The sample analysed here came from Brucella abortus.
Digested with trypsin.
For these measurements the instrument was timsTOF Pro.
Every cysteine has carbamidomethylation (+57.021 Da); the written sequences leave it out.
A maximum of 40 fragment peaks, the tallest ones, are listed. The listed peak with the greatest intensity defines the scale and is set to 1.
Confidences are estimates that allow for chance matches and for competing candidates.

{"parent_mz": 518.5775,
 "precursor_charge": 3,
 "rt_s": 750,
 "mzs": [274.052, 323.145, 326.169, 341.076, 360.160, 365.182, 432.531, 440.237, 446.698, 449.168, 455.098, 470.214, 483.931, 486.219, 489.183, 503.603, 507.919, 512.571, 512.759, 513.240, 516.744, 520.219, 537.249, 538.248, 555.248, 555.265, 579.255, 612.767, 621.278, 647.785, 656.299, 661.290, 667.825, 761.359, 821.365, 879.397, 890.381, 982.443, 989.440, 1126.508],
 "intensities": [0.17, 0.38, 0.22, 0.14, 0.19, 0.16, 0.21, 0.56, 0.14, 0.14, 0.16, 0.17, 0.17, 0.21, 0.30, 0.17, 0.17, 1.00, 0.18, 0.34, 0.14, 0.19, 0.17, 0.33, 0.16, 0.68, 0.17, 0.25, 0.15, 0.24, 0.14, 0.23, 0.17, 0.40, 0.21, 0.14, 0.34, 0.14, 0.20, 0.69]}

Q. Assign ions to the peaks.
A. 440.237: y3 +QHR, 555.265: y4 +D, 890.381: y7 +DGY, 989.440: y8 +V, 1126.508: y9 +H, 656.299: y11(2+) +AN, 537.249: y4-H2O, 486.219: y8-H2O(2+), 555.248: y9-NH3(2+), 647.785: y11-NH3(2+), 761.359: b7-H2O, 982.443: b9-NH3, 612.767: b11-H2O(2+), 512.571: parent-H2O(3+), 323.145: ANH internal

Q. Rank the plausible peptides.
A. ELANHVDGYDQHR [confident, 99%]

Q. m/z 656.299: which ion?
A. That peak, m/z 656.299, is y11(2+): the last 11 residues (ANHVDGYDQHR), charge 2+.

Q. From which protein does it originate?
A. Uncharacterized protein (BruAb1_0739, Q57E21), residues 27 to 39.

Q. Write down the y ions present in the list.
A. y3, y4, y7, y8, y9 and y11.